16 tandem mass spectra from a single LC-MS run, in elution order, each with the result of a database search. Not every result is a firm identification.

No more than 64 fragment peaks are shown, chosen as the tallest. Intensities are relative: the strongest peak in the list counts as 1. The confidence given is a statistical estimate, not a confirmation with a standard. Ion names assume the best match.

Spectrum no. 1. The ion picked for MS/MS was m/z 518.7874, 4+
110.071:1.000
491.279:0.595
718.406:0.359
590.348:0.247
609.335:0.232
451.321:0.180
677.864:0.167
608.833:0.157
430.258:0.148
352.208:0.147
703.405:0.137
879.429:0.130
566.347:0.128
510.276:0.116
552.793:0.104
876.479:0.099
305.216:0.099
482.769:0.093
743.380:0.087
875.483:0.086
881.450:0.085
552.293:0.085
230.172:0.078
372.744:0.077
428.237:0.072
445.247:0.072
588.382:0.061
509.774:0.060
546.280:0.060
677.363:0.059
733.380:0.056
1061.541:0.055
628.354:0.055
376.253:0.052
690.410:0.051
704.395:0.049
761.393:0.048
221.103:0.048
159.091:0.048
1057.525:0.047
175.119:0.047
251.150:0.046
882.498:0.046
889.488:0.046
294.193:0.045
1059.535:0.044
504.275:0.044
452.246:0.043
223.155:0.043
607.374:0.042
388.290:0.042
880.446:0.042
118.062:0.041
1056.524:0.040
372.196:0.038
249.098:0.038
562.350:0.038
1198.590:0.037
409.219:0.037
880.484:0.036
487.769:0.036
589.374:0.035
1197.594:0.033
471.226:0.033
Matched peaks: imm. H = 110.071, int HL-CO = 223.155, int HL = 251.150, tag ion = 305.216, y3^2 = 372.744, b1 = 376.253, b5^2 = 428.237, y4^2 = 430.258, y1 = 451.321, y5^2 = 487.769, b2 = 491.279, y6^2 = 552.293, y6^2+i = 552.793, a3 = 562.350, y2 = 588.382, b3 = 590.348, y7^2 = 608.833, y7^2+i = 609.335, y8^2 = 677.363, y8^2+i = 677.864, a4 = 690.410, b4 = 718.406, b10-H2O^2 = 733.380
Putative peptide: [TMTpro]-ADVQHLEDDRHK[TMTpro] picked at isotope +1, probability 99%

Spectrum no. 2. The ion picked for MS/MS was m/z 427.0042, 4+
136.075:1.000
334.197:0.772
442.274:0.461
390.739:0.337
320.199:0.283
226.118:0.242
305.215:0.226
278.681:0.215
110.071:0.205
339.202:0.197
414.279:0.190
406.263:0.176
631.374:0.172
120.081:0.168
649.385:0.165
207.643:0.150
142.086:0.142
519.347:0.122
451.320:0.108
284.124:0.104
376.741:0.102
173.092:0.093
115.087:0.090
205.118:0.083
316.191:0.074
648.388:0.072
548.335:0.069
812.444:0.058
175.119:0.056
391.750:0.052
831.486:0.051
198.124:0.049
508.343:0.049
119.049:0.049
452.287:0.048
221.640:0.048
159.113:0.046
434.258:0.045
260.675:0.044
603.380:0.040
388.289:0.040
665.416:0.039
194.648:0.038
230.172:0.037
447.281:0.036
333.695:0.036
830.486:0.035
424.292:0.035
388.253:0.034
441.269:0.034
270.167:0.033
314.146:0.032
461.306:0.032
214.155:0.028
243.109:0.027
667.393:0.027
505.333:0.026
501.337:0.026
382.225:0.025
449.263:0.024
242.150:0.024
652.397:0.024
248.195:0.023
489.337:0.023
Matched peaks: imm. H = 110.071, imm. Y = 136.075, int PQ-CO = 198.124, int QL-CO = 214.155, b1^2 = 221.640, int PQ = 226.118, int QL = 242.150, y2^2 = 260.675, b2^2 = 270.167, tag ion = 305.215, y3-H2O^2 = 316.191, b3^2 = 334.197, int PQL = 339.202, b4-NH3^2 = 382.225, b4^2 = 390.739, a1 = 414.279, b1 = 442.274, b5^2 = 447.281, y1 = 451.320, int PQLL = 452.287, y3-H2O = 631.374, y3 = 649.385, b3 = 667.393, y4 = 812.444
Putative peptide: [TMTpro]-HPQLLYES[Dehydrated]K[TMTpro], probability 80%; alternatively [TMTpro]-HPQLLYE[Dehydrated]SK[TMTpro], probability 10%

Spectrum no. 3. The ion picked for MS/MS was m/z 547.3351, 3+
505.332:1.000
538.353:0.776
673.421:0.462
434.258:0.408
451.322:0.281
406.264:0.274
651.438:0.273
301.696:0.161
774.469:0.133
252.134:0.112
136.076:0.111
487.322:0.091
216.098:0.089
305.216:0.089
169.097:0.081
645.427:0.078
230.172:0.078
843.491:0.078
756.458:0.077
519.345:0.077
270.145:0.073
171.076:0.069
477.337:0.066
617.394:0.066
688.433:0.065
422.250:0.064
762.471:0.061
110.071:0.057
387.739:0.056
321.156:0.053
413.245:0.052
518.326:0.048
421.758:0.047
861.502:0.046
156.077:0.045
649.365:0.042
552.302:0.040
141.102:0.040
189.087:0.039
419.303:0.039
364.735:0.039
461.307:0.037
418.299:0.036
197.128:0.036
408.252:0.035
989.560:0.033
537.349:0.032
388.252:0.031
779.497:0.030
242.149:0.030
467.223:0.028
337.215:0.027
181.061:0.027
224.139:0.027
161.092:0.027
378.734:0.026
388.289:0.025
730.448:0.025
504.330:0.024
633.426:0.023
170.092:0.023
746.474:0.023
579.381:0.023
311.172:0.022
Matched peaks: int PA-CO = 141.102, int TS-CO = 161.092, int PA = 169.097, int TS-H2O = 171.076, int TS = 189.087, int VP = 197.128, int SQ = 216.098, int QL = 242.149, int PAT-H2O = 252.134, int PAT = 270.145, tag ion = 305.216, b1 = 406.264, y1 = 451.322, a2 = 477.337, b2-H2O = 487.322, b2 = 505.332, y2 = 538.353, y3-H2O = 633.426, a4 = 645.427, y3 = 651.438, b4 = 673.421, a5 = 746.474, b5-H2O = 756.458, y4-NH3 = 762.471, b5 = 774.469, y4 = 779.497, b6-H2O = 843.491, b6 = 861.502, b7 = 989.560
Putative peptide: [TMTpro]-TVPATSQLSK[TMTpro], probability 99%

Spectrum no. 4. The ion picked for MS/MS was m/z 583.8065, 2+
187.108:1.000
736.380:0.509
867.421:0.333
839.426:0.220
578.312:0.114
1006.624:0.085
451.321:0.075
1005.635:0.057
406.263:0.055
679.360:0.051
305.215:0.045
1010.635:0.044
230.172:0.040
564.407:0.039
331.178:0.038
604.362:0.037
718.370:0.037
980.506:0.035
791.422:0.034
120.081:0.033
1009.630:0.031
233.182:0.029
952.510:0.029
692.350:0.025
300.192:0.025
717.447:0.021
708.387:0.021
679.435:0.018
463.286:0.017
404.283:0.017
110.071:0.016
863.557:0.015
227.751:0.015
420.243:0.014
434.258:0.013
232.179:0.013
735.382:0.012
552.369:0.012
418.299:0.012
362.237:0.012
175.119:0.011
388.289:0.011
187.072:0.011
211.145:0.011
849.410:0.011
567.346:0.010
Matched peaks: y2 = 187.108, int LP = 211.145, y3 = 300.192, tag ion = 305.215, b1 = 406.263, b2 = 463.286, b3 = 578.312, b4 = 679.360, a5 = 708.387, b5-H2O = 718.370, b5 = 736.380, a6 = 839.426, b6-H2O = 849.410, b6 = 867.421, a7 = 952.510, b7 = 980.506
Putative peptide: [TMTpro]-TGDTGMLPA, probability 99%

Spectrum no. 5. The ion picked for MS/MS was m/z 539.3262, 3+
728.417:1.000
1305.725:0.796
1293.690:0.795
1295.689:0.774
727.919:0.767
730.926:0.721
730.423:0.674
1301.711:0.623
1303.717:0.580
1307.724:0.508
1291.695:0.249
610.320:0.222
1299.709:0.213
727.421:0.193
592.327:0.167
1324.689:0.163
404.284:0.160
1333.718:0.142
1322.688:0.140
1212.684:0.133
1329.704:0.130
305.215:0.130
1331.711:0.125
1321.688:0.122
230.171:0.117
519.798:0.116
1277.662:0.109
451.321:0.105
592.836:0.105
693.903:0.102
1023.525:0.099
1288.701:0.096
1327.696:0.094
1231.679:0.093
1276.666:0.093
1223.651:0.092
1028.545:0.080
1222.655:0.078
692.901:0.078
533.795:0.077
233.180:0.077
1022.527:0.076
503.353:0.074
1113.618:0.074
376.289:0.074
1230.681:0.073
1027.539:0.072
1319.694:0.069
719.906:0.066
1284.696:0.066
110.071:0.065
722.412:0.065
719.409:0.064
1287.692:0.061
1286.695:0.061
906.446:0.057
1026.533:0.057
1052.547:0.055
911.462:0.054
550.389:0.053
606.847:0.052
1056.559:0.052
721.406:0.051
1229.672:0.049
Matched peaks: none made
Putative peptide: unassigned

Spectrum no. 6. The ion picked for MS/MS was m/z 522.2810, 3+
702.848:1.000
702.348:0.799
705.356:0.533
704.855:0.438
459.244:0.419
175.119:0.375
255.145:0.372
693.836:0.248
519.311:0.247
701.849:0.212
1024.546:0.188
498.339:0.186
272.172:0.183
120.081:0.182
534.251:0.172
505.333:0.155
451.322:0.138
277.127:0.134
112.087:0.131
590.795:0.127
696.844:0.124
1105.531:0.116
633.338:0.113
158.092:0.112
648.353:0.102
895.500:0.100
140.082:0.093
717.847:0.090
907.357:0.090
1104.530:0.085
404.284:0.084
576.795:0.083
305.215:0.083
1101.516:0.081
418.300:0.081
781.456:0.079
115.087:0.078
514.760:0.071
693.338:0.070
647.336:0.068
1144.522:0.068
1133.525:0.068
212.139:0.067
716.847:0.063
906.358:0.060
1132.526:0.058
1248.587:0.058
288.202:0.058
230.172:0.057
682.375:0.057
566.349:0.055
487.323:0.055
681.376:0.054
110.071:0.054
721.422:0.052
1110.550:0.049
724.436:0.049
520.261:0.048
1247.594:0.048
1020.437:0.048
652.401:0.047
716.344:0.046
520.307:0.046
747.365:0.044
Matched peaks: none made
Putative peptide: unassigned

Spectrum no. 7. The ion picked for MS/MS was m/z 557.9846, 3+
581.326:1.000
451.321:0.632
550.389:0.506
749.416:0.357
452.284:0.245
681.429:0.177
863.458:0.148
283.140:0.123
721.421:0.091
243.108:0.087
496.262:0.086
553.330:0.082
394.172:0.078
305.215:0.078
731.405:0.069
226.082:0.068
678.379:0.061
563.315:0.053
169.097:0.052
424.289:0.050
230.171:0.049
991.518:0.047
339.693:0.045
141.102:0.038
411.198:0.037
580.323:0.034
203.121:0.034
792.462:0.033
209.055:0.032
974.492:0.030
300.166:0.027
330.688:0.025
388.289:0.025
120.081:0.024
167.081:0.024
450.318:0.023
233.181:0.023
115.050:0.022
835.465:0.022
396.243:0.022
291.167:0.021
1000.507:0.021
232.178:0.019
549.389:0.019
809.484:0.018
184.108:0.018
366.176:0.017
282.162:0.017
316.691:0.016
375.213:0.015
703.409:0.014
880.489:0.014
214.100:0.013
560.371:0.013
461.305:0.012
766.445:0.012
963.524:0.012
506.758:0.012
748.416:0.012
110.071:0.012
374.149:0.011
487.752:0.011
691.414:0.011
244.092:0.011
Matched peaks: imm. F = 120.081, int PA-CO = 141.102, int PA = 169.097, int NQ = 243.108, int PAN = 283.140, tag ion = 305.215, int NQM = 374.149, int PANQ = 411.198, a1 = 424.289, y1 = 451.321, b1 = 452.284, y2 = 550.389, a2 = 553.330, b2-H2O = 563.315, b2 = 581.326, b3 = 678.379, y3 = 681.429, a4 = 721.421, b4-H2O = 731.405, b4 = 749.416, y4-NH3 = 792.462, y4 = 809.484, a5 = 835.465, b5 = 863.458, a6 = 963.524, b6-NH3 = 974.492, b6 = 991.518
Putative peptide: [TMTpro]-FEPANQMVK[TMTpro], probability 99%

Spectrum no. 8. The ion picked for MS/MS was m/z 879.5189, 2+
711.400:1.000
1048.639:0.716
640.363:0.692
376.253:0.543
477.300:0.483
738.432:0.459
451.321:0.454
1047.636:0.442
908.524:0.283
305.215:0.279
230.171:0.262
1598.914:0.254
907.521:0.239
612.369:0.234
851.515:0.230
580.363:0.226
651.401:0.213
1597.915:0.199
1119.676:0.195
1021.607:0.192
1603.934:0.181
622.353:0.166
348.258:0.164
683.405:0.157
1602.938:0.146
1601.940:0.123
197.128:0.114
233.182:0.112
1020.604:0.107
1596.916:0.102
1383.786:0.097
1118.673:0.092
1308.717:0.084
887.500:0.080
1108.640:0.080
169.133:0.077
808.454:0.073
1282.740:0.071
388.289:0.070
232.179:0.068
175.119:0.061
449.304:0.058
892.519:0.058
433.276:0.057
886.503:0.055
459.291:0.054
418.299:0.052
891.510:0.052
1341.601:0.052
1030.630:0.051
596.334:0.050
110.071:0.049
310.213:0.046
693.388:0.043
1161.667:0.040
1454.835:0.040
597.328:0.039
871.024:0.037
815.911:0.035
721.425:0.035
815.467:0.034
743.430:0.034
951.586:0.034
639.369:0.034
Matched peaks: int PV-CO = 169.133, int PV = 197.128, tag ion = 305.215, int PVI = 310.213, a1 = 348.258, b1 = 376.253, a2 = 449.304, y1 = 451.321, b2-H2O = 459.291, b2 = 477.300, y2 = 580.363, int PVISAE = 597.328, a3 = 612.369, b3-H2O = 622.353, b3 = 640.363, y3 = 651.401, a4 = 683.405, b4-H2O = 693.388, b4 = 711.400, y4 = 738.432, b5 = 808.454, y5 = 851.515, b6 = 907.521, b7 = 1020.604, y7 = 1047.636, y8 = 1118.673
Putative peptide: [TMTpro]-ATYAPVISAEK[TMTpro], probability 99%

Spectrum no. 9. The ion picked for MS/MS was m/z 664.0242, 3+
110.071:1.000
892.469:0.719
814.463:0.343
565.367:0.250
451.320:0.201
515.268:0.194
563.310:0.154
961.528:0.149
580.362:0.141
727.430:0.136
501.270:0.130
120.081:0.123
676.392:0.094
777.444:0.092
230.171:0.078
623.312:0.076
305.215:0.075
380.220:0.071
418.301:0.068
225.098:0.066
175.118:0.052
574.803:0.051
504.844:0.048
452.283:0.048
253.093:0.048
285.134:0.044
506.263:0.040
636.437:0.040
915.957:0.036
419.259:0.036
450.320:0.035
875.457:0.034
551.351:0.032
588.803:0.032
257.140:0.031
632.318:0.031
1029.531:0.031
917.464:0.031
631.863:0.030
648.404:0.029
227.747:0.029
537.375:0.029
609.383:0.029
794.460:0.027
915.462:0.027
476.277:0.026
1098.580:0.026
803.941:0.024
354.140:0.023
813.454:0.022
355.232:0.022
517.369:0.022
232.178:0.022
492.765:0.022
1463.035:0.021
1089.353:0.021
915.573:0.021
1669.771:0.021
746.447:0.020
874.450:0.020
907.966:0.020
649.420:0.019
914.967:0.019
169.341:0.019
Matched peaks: imm. H = 110.071, imm. F = 120.081, int N[Deamidated]H-CO = 225.098, int N[Deamidated]H = 253.093, int HF-CO = 257.140, int HF = 285.134, tag ion = 305.215, int TN[Deamidated]H = 354.140, b1 = 419.259, y1 = 451.320, b2 = 476.277, b7-H2O^2 = 506.263, b7^2 = 515.268, b3 = 563.310, y2 = 580.362, b8^2 = 588.803, b9-H2O^2 = 623.312, b9^2 = 632.318, a4 = 648.404, b4 = 676.392, y3 = 727.430, b5 = 777.444, y4 = 814.463, b6-H2O = 874.450, b6 = 892.469, y5 = 961.528, b7 = 1029.531, y6 = 1098.580
Putative peptide: [TMTpro]-NGSLTN[Deamidated]HFSFEK[TMTpro], probability 99%

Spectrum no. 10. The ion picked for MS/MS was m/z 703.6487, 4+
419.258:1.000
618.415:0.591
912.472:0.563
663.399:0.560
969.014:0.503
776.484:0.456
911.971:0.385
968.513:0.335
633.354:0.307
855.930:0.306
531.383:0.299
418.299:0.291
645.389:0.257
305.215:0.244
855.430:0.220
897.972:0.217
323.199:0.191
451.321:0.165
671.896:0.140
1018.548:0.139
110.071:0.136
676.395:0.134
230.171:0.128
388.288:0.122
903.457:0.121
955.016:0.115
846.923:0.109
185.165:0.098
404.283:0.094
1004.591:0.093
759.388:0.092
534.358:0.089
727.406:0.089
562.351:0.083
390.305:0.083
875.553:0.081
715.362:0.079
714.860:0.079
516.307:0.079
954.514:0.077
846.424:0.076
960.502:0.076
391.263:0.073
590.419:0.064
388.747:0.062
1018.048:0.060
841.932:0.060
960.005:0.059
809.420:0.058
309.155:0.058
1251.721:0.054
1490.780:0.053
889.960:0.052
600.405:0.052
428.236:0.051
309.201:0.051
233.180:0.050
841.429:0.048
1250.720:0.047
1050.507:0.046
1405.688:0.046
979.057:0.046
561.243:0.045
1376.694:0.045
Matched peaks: none made
Putative peptide: none found

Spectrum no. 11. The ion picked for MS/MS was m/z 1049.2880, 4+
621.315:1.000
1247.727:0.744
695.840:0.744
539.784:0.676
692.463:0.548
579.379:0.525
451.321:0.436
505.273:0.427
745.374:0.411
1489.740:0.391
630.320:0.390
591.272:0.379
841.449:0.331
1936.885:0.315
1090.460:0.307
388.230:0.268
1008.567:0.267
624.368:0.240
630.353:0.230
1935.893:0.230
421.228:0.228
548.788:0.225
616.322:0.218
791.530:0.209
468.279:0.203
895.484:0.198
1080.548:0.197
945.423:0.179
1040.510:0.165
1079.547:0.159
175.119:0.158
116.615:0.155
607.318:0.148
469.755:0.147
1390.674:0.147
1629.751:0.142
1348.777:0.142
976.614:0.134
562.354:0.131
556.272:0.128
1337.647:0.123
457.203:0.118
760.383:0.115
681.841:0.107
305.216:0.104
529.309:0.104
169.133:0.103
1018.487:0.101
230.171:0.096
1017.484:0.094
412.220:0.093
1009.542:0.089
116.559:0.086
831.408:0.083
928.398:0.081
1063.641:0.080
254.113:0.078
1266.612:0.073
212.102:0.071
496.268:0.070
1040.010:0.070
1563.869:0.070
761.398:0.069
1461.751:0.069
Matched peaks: int PN = 212.102, tag ion = 305.216, b5-H2O^2 = 412.220, b5^2 = 421.228, y1 = 451.321, int PSSGQ = 457.203, b6^2 = 469.755, b7-H2O^2 = 496.268, b7^2 = 505.273, b2 = 529.309, b8-H2O^2 = 539.784, b8^2 = 548.788, int PSSGQV = 556.272, y2-NH3 = 562.354, y2 = 579.379, b9-H2O^2 = 621.315, y9^2 = 624.368, b9^2 = 630.320, b3 = 630.353, y3 = 692.463, b10^2 = 695.840, b11^2 = 745.374, y4 = 791.530, b5 = 841.449, y6 = 976.614, b7 = 1009.542, y7 = 1063.641, b8-NH3 = 1079.547, b8-NH3+i = 1080.548, y9 = 1247.727, b22^2 = 1266.612, y10 = 1348.777, b10 = 1390.674, a11 = 1461.751, b11 = 1489.740, y12 = 1563.869, b30-NH3^2 = 1629.751
Putative peptide: [TMTpro]-SHTPNPASYMVPSSASTSVN[Deamidated]NPVSQTPSSGQVIQK[TMTpro], probability 45%; alternatively [TMTpro]-SHTPNPASYMVPSSASTSVNN[Deamidated]PVSQTPSSGQVIQK[TMTpro], probability 40%; alternatively [TMTpro]-SHTPNPASYMVPSSASTSVNNPVSQTPSSGQVIQK[TMTpro] picked at isotope +1, probability 5%

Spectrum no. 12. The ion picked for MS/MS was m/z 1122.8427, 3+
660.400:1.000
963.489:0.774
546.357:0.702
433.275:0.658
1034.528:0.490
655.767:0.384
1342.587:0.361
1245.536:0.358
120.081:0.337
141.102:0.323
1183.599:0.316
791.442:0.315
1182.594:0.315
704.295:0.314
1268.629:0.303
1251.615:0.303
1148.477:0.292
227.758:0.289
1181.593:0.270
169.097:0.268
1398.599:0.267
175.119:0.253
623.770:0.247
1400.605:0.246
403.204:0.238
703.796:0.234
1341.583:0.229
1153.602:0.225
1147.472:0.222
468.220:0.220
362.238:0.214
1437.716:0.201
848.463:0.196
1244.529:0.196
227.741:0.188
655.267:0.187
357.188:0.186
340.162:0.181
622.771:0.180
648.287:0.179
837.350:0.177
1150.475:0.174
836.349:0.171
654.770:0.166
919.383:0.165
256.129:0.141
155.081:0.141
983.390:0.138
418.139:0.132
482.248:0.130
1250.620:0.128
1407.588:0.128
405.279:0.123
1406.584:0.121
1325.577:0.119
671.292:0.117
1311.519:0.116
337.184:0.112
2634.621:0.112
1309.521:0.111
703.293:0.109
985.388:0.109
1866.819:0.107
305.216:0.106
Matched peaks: imm. F = 120.081, int PA-CO = 141.102, int GP = 155.081, int PA = 169.097, y1 = 175.119, int SPA = 256.129, tag ion = 305.216, int PAPA = 337.184, b1 = 362.238, y3 = 403.204, a2 = 405.279, int NMGD = 418.139, b2 = 433.275, b3 = 546.357, y11-CH4SO^2 = 622.771, y5 = 648.287, y11^2 = 654.770, y11^2+i = 655.267, b4 = 660.400, y12^2 = 703.293, b5 = 791.442, y7 = 836.349, y7+i = 837.350, b6 = 848.463, b7 = 963.489, b8 = 1034.528, a9 = 1153.602, b9 = 1181.593, b9+i = 1182.594, b9+2i = 1183.599, y11-CH4SO = 1244.529, b10-H2O = 1250.620, b10 = 1268.629, y12-CH4SO = 1341.583, y12-CH4SO+i = 1342.587, y13-CH4SO = 1398.599
Putative peptide: [TMTpro]-GAINMGDAFSPAPAGN[Deamidated]QGPPPM[Oxidation]MGMNMNNR, probability 20%; alternatively [TMTpro]-GAINMGDAFSPAPAGNQ[Deamidated]GPPPM[Oxidation]MGMNMNNR, probability 5%

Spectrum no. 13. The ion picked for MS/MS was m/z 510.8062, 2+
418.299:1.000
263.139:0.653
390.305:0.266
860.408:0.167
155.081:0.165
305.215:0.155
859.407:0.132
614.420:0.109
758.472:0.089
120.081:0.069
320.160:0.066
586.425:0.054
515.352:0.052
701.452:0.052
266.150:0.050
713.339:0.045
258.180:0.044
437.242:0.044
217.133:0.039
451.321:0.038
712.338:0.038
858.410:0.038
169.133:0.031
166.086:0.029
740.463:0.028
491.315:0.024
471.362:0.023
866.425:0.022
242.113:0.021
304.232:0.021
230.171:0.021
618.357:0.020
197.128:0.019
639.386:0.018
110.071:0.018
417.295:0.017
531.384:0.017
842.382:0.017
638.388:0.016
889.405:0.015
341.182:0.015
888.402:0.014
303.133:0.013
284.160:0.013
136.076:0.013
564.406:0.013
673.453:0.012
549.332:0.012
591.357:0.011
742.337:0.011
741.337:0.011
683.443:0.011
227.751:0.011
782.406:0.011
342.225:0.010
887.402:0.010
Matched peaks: imm. F = 120.081, int GP = 155.081, y1 = 166.086, int PV-CO = 169.133, int PV = 197.128, int SGP = 242.113, y2 = 263.139, int PVS-H2O = 266.150, int PVS = 284.160, tag ion = 305.215, y3 = 320.160, int PVSG = 341.182, a1 = 390.305, b1 = 418.299, b2 = 515.352, a3 = 586.425, b3 = 614.420, a4 = 673.453, b4-H2O = 683.443, b4 = 701.452, b5-H2O = 740.463, b5 = 758.472
Putative peptide: [TMTpro]-IPVSGPF, probability 98%

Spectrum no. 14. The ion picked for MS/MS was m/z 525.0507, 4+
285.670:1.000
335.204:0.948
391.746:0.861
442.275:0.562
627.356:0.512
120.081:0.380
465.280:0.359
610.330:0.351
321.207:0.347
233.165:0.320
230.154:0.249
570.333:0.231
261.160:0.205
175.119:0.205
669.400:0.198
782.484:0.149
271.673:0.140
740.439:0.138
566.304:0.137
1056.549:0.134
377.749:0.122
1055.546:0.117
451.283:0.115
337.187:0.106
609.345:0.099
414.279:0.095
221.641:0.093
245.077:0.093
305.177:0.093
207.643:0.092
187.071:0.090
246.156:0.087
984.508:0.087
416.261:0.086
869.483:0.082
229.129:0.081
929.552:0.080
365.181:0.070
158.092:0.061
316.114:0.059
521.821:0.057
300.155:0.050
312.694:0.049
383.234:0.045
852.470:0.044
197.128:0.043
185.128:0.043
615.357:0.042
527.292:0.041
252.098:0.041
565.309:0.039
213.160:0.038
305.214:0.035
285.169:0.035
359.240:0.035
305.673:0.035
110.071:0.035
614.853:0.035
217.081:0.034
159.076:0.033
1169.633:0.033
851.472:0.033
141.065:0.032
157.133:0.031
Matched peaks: imm. H = 110.071, imm. F = 120.081, int T[Dehydrated]G = 141.065, int IA-CO = 157.133, y1-NH3 = 158.092, int AD-CO = 159.076, y1 = 175.119, int IA = 185.128, int AD = 187.071, int VL = 213.160, int DE-CO = 217.081, b1^2 = 221.641, y2-NH3 = 229.129, int LF-CO = 233.165, int DE = 245.077, y2 = 246.156, int LF = 261.160, b2^2 = 285.670, int IAD = 300.155, y6-H2O^2 = 305.177, tag ion = 305.214, y6-NH3^2 = 305.673, int ADE = 316.114, b3^2 = 335.204, y3 = 359.240, b4-NH3^2 = 383.234, b4^2 = 391.746, a1 = 414.279, y4 = 416.261, b1 = 442.275, b5^2 = 465.280, b6^2 = 521.821, b2 = 570.333, y6-H2O = 609.345, y6-NH3 = 610.330, b8^2 = 614.853, b8^2+i = 615.357, y6 = 627.356, b3 = 669.400, y7 = 740.439, b4 = 782.484, y8-H2O = 851.472, y8 = 869.483, b5 = 929.552, y9 = 984.508, y10 = 1055.546, y10+i = 1056.549
Putative peptide: [TMTpro]-HQVLFIADEIQT[Dehydrated]GLAR, probability 90%

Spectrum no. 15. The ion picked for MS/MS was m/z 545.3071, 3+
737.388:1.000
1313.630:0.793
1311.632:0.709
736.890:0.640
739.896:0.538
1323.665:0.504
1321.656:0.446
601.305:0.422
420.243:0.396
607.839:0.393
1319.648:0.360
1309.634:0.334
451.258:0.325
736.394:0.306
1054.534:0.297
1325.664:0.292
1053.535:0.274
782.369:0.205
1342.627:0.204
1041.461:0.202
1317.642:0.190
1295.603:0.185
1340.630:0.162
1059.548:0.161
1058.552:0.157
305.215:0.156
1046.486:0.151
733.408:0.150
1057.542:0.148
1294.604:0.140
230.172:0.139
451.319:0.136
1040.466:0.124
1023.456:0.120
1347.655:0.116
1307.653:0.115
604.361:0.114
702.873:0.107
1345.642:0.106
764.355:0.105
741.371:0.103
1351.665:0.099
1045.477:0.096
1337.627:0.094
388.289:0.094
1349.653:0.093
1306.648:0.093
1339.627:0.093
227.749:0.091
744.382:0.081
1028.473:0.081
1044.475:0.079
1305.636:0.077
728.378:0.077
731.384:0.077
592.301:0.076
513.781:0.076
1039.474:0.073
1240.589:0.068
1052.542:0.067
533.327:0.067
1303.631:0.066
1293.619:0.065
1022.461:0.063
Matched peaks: none made
Putative peptide: no reliable match

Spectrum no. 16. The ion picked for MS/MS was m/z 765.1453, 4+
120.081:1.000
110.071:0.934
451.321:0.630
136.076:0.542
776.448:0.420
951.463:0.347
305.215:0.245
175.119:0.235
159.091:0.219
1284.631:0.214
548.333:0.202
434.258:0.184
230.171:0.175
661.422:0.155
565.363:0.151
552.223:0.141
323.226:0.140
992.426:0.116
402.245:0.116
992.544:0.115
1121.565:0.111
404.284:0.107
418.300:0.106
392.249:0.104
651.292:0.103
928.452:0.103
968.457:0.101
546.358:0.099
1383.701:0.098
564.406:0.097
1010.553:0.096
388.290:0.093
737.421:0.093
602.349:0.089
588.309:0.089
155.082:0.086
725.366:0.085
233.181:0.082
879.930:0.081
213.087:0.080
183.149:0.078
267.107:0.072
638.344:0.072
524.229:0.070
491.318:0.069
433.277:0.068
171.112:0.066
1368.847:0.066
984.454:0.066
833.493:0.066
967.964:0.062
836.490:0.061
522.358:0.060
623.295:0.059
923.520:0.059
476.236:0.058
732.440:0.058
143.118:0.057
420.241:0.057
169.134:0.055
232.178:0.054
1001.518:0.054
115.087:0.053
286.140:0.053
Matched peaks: imm. H = 110.071, imm. F = 120.081, imm. Y = 136.076, int GL-CO = 143.118, int PG = 155.082, int GL = 171.112, y1 = 175.119, int EH = 267.107, int GLD = 286.140, tag ion = 305.215, b1 = 392.249, y3 = 402.245, y8^2 = 476.236, b2 = 491.318, b3 = 548.333, int PGMEH = 552.223, y5 = 588.309, int PGMEHV = 651.292, b4 = 661.422, y6 = 725.366, b5 = 776.448, b6 = 923.520, y8 = 951.463, y17^2 = 967.964, b7-H2O = 992.544, b7 = 1010.553, y10 = 1121.565, y11 = 1284.631, y12 = 1383.701
Putative peptide: [TMTpro]-SVGLDFSLPGMEHVYGIPEHADNLR, probability 99%

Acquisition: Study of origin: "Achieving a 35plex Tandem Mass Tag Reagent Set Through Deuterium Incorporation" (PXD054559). The biological material was derived from Homo sapiens. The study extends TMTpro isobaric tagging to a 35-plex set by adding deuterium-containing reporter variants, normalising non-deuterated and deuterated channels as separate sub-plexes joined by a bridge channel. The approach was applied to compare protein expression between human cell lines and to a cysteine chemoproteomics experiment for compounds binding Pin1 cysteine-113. Sample conditions: material: cells. Digested with trypsin. How were the ions fragmented? By HCD.